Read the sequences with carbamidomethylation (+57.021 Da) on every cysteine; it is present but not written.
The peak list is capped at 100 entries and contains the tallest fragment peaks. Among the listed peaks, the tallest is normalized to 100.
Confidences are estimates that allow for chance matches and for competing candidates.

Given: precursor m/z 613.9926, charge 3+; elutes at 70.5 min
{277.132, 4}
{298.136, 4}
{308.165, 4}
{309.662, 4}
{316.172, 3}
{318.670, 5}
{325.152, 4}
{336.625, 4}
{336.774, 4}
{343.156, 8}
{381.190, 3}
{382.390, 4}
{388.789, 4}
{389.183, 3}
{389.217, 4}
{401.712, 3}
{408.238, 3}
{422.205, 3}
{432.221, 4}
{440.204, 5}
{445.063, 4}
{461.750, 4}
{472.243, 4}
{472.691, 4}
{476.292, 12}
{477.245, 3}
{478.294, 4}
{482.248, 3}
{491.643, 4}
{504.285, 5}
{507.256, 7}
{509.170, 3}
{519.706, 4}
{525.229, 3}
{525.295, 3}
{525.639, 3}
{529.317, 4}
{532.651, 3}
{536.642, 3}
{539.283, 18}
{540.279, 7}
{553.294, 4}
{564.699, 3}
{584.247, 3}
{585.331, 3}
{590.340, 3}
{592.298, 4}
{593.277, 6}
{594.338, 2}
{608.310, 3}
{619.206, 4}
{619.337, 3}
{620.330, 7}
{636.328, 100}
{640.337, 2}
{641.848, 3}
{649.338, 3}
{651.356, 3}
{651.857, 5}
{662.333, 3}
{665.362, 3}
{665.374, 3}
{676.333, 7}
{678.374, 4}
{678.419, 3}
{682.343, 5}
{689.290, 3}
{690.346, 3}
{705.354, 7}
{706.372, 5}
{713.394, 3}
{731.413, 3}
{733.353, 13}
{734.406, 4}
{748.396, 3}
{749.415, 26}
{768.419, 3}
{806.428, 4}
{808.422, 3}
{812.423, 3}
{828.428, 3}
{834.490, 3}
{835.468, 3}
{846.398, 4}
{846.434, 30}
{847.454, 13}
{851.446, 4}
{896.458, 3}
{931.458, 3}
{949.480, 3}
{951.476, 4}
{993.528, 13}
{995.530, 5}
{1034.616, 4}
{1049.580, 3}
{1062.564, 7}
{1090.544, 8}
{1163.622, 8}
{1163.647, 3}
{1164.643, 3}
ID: [+43.0058]-VSNPVHGLPFLPGTSFK (about even)
Observed mass: 1838.956 Da
Matched peaks:
- 636.328: y6
- 749.415: y7
- 539.283: y5
- 993.528: y9
- 847.454: b8
- 540.279: b5
- 651.857: b12 2+ iso1
- 318.670: y6 2+
- 309.662: y6-H2O 2+
- 651.356: b12 2+
- 608.310: parent-NH3 3+
- 641.848: y12-H2O 2+
- 1164.643: y11 iso1
- 731.413: y7-H2O
- 1163.647: y11

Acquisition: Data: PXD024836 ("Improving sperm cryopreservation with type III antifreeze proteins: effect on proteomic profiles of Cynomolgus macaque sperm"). The study asks how antifreeze protein III (AFP III) protects cynomolgus macaque sperm during cryopreservation. Sperm proteomes of three groups were compared: fresh sperm, sperm frozen-thawed without AFP III, and sperm frozen-thawed with 0.1 µg/ml AFP III. Recorded for this sample: organism: Macaca fascicularis; material: sperm. Proteins were digested with trypsin. MS/MS acquired on timsTOF Pro.